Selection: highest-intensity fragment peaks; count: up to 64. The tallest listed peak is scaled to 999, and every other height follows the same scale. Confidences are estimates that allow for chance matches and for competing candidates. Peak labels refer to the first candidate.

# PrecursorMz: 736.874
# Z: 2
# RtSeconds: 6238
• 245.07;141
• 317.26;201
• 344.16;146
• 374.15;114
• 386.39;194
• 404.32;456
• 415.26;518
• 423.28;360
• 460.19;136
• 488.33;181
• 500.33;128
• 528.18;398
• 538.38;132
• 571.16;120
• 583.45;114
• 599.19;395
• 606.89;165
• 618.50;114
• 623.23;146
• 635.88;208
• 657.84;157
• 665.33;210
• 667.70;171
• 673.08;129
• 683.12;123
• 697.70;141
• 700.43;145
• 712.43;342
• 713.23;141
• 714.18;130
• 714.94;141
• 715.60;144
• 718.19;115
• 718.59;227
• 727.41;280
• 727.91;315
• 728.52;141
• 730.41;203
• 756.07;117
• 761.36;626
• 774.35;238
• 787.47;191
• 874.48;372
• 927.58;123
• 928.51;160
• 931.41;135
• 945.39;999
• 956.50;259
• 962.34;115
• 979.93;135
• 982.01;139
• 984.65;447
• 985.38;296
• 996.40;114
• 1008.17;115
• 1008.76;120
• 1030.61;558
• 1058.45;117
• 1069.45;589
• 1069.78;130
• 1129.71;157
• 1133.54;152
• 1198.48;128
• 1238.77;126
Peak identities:
404.32  y3
761.36  y6
874.48  y7
945.39  y8
1058.45  y9
1129.71  y10
245.07  b2
344.16  b3
415.26  b4
528.18  b5
599.19  b6
712.43  b7
956.50  b9
1069.45  b10
1198.48  b11
500.33  a5 or y4-NH3
928.51  y8-NH3 or a9
727.91  prec-H2O^2
Potential peptides: {"DEVAIAIDELEQK": "99%"}
PTMs: none
Theoretical neutral mass: 1471.7406 Da
Share of listed intensity explained: 44%
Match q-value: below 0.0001
Protein match: Intraflagellar transport protein 74 homolog (AB1Y20_008340, A0AB34IUB6)
Residues whose order the peaks leave open: D1-E2, D8-E9, Q12-K13

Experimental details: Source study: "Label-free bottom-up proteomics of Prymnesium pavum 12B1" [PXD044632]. This one is from Prymnesium parvum. Proteins were digested with trypsin. MS/MS on Orbitrap Fusion, fragmentation by CID. Fragments were measured at unit resolution, so match them within 0.5 m/z.